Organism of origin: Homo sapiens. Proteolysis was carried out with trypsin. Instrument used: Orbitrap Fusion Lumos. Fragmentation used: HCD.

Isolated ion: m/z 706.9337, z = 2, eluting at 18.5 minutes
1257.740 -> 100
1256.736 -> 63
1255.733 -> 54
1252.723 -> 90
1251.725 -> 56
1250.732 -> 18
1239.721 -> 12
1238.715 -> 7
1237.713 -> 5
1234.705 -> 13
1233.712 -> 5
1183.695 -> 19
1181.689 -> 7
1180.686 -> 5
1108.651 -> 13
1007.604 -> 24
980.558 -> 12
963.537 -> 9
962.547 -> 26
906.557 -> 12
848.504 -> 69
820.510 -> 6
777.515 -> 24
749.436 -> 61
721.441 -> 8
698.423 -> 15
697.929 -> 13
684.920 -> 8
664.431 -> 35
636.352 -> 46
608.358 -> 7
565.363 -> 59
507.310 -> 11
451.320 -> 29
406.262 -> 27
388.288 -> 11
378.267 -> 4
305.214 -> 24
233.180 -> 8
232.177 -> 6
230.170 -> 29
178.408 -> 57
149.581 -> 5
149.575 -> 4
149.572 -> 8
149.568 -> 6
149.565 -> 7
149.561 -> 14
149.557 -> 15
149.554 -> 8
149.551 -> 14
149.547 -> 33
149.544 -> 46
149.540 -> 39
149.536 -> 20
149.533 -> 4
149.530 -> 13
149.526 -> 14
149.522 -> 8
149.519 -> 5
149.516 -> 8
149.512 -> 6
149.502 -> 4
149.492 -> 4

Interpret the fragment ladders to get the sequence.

For precursor m/z 706.9337 and charge 2+: neutral mass 1411.853 Da.

y-ion ladder, read starting at the C-terminus, from H2O plus a proton (19.018):
y1 451.320: +432.302 = K(+304.21)
y2 565.363: +114.043 = N
y3 664.431: +99.068 = V
y4 777.515: +113.084 = L/I
y5 906.557: +129.042 = E
y6 1007.604: +101.047 = T
The gap from the last y ion to the whole peptide (MH+) is 405.26, which corresponds to T with the terminal +304.21

b ladder as read from the N-terminus, with a proton (1.007) as the base:
b1 406.262: +405.255 = T with the terminal +304.21
b2 507.310: +101.048 = T
b3 636.352: +129.042 = E
b4 749.436: +113.084 = L/I
b5 848.504: +99.068 = V
b6 962.547: +114.043 = N
Step from the final b ion to the whole peptide (MH+ - H2O): 432.30 = K(+304.21)

The matching sequence is [+304.2071]-TTELVNK[+304.2071], which has a calculated mass of 1411.853 Da. Telling L from I takes more than these masses.

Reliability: 0.99
Peak identities:
848.504 b5
749.436 b4
565.363 y2
636.352 b3
664.431 y3
451.320 y1
406.262 b1
962.547 b6
1007.604 y6
777.515 y4
305.214 tag ion
698.423 p-NH3++
697.929 p-H2O++
906.557 y5
507.310 b2
721.441 a4
608.358 a3
820.510 a5
378.267 a1